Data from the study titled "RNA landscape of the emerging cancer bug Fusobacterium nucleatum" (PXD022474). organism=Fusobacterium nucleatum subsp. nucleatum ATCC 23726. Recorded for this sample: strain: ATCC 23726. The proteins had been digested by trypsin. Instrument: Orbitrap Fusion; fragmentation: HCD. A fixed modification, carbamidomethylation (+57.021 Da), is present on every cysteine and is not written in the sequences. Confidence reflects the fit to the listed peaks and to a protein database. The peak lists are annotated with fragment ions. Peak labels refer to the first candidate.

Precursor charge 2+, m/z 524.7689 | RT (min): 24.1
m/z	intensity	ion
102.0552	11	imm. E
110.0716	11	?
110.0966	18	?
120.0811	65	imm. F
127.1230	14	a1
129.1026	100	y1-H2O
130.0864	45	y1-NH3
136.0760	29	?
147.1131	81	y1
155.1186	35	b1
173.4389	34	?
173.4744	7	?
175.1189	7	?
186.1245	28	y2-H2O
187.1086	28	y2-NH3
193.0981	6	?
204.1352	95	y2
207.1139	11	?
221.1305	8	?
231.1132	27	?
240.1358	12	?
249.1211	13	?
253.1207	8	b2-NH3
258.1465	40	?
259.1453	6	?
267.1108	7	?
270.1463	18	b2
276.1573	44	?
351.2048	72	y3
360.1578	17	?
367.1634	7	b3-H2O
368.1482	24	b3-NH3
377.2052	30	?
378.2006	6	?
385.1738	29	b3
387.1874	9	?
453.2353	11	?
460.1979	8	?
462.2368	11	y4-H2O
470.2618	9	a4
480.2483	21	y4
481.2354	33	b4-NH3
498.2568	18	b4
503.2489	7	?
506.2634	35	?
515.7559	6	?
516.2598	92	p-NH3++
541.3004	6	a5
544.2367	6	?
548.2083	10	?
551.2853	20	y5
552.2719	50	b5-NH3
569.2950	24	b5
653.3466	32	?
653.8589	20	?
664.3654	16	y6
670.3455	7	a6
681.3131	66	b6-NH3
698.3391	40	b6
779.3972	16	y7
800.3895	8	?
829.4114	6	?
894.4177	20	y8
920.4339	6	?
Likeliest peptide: [Delta:H(2)C(2)]-KDDIAEFGK 0.90
Precursor mass error: -0.4 ppm; Explained intensity: 69%; Backbone bonds with an ion: 8 of 8; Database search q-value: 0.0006; Protein: Galactokinase (galK, Q8RHD0); Location: 291-299; Order not shown by the fragments: none